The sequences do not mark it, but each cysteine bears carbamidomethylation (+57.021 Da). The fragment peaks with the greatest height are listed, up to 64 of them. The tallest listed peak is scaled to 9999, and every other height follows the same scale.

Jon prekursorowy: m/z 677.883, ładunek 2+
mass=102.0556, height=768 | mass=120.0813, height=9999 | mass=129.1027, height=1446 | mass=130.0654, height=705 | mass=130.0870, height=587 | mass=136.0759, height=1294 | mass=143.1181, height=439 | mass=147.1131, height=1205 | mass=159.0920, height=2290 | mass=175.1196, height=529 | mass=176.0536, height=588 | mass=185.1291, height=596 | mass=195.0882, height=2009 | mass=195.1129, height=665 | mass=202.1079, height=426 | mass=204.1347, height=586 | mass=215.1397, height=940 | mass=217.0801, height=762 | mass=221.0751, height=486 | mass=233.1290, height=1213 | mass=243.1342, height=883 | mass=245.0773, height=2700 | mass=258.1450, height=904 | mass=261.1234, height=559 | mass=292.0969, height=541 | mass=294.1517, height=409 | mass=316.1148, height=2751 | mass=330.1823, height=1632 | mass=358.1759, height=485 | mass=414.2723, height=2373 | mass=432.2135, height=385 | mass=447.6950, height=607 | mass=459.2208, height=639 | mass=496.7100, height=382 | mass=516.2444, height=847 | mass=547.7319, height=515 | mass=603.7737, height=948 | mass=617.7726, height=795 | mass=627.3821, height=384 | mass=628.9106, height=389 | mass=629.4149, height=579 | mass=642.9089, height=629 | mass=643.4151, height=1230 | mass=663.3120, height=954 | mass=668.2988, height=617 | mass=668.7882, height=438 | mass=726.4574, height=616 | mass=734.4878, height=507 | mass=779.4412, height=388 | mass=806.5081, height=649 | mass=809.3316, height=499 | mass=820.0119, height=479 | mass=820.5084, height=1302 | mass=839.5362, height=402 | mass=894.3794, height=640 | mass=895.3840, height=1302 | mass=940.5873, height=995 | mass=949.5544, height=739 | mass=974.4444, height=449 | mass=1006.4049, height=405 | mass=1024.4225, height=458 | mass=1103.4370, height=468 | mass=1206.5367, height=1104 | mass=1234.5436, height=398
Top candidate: DEAVTLVNVPIGK [near certain]
PTMs: none
Chemical formula: C60H103N15O20
Explained intensity: 25%
Bonds covered: 9 of 12
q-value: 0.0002
Protein match: PUM-HD domain-containing protein (Esi_0165_0044, D8LGB6)
Organism: Ectocarpus siliculosus
Measured neutral mass: 1353.751 Da
Assigned peaks: 147.1131 y(1), 204.1347 y(2), 414.2723 y(4), 627.3821 y(6), 726.4574 y(7), 839.5362 y(8), 940.5873 y(9), 245.0773 b(2), 316.1148 b(3), 129.1027 y(1)-H2O, 130.0870 y(1)-NH3, 217.0801 a(2), 102.0556 E immonium

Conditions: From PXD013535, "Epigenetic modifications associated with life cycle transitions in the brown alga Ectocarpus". Taxon: Ectocarpus siliculosus. The sample: strain: Ec32; material: histones from isolated nuclei; extract: acid-extracted histones, SDS-PAGE gel band, protease digest. The proteins had been digested by trypsin. Fragmentation by HCD; spectra measured on Q Exactive HF-X.